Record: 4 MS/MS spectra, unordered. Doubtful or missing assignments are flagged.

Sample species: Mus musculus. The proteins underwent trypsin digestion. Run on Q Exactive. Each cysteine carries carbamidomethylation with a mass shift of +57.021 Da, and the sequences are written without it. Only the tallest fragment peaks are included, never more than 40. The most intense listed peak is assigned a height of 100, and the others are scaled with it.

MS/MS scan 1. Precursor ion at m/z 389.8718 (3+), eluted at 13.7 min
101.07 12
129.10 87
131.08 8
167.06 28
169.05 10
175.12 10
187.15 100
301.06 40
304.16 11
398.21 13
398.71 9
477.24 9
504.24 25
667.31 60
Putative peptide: TISAKYAEER
How sure: secure, 99%
Precursor mass error: +0.4 ppm
Share of listed intensity explained: 54%
Protein match: Myosin-9 (Myh9, Q8VDD5)
Organism: Mus musculus
Measured neutral mass: 1166.594 Da
Explained peaks: {"y1": 175.12, "y2": 304.16, "y4": 504.24, "y5": 667.31, "y6^2": 398.21, "y8^2": 477.24, "a2": 187.15}

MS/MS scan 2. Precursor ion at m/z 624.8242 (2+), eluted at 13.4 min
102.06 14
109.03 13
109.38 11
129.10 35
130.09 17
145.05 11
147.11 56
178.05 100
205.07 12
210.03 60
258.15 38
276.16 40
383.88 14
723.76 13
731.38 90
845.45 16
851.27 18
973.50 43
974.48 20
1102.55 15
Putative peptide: RLASTSDIEEK
How sure: probable, 85%
Runners-up: anything else, outside chance, 15%
Precursor mass error: -1.5 ppm
Share of listed intensity explained: 55%
Measured neutral mass: 1247.634 Da
Explained peaks: {"y1": 147.11, "y2": 276.16, "b7": 731.38, "b9": 973.50, "b10": 1102.55, "y1-18": 129.10, "y1-17": 130.09, "y2-18": 258.15, "Imm-E": 102.06}

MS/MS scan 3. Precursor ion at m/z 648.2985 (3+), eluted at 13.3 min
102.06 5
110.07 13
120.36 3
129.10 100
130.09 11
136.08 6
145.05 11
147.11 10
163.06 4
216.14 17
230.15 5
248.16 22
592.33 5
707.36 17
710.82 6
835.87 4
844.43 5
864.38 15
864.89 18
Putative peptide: KSGKECSLVDMMMPSDK
How sure: uncertain, 60%
Runners-up: anything else, uncertain, 40%
Measured neutral mass: 1941.874 Da
Explained peaks: {"y1": 147.11, "y14^2": 835.87, "y15^2": 864.38, "b2": 216.14, "y1-18": 129.10, "y1-17": 130.09, "Imm-E": 102.06}

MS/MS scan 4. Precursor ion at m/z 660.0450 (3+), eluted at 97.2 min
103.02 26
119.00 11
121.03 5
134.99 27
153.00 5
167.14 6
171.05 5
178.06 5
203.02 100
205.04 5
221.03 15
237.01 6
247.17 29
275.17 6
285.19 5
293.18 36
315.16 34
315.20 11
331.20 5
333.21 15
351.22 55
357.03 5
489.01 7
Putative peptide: unknown
Measured neutral mass: 1977.113 Da